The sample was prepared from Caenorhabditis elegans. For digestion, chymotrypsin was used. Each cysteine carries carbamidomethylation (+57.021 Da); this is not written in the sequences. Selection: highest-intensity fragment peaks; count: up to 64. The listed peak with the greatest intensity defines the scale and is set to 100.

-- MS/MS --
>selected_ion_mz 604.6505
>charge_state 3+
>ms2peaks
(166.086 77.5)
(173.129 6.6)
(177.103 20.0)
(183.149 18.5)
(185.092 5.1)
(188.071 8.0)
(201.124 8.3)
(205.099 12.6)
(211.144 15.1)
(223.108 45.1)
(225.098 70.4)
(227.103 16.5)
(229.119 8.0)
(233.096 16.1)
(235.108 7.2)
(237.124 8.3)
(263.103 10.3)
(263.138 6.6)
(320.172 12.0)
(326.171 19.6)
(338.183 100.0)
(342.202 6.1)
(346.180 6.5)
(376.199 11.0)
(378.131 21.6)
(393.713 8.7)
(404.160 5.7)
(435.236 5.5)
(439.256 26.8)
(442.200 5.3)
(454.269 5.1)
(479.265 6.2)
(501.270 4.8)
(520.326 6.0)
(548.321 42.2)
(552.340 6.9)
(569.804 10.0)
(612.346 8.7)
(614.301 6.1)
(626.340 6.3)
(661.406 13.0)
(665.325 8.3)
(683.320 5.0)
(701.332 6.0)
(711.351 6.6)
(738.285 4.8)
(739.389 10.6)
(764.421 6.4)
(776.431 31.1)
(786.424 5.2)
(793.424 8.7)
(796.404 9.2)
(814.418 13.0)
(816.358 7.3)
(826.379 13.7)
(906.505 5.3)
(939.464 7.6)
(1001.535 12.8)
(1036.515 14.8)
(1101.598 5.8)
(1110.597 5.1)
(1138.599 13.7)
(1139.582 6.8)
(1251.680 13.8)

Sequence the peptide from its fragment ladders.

Converting the precursor at m/z 604.6505 (3+) to neutral mass gives 1810.930 Da.

y ions: C-terminus first, starting mass water plus a proton (19.018):
y1 166.086: +147.068 = F
y2 223.108: +57.022 = G
y ion 711.351: +488.243 = an unresolved gap
y ion 826.379: +115.028 = D
y ion 939.464: +113.085 = L/I
y ion 1036.515: +97.051 = P
Interval from the last y ion to the full peptide (MH+): 775.42 = an unresolved gap

b ions in order from the N-terminus, measured from a proton (1.007):
b2 225.098: +224.091 = maybe H + S; order not shown
b3 338.183: +113.085 = L/I
b4 435.236: +97.053 = P
b5 548.321: +113.085 = L/I
b6 661.406: +113.085 = L/I
b7 776.431: +115.025 = D
b ion 1101.598: +325.167 = an unresolved gap

Together the steps give <gap 224.091>LPLLDPLD<gap 488.243>GF, with each open stretch written as its mass. Leu and Ile weigh the same, so both are written L.

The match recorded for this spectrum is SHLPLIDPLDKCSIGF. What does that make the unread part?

SH accounts for the 224.091 gap (calc. 224.091).
KC(cam)SI accounts for the 488.243 gap (calc. 488.242).
Total: 1810.929 Da calculated, 1810.930 Da from the precursor.

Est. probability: 99%
Annotation: 166.086 [y1+] | 173.129 [int SI-CO] | 183.149 [int LP-CO] | 201.124 [int SI] | 205.099 [y2-H2O+] | 211.144 [int LP] | 223.108 [y2+] | 225.098 [b2+] | 229.119 [int ID] | 320.172 [b3-H2O+] | 326.171 [int IDP] | 338.183 [b3+] | 342.202 [int LID] | 404.160 [int DKC] | 435.236 [b4+] | 439.256 [int PLID] | 454.269 [int PLDK] | 520.326 [a5+] | 548.321 [b5+] | 614.301 [int PLDKC] | 661.406 [b6+] | 701.332 [int PLDKCS] | 711.351 [y6+] | 776.431 [b7+] | 786.424 [b14-H2O++] | 826.379 [y7+] | 939.464 [y8+] | 1036.515 [y9+] | 1101.598 [b10+]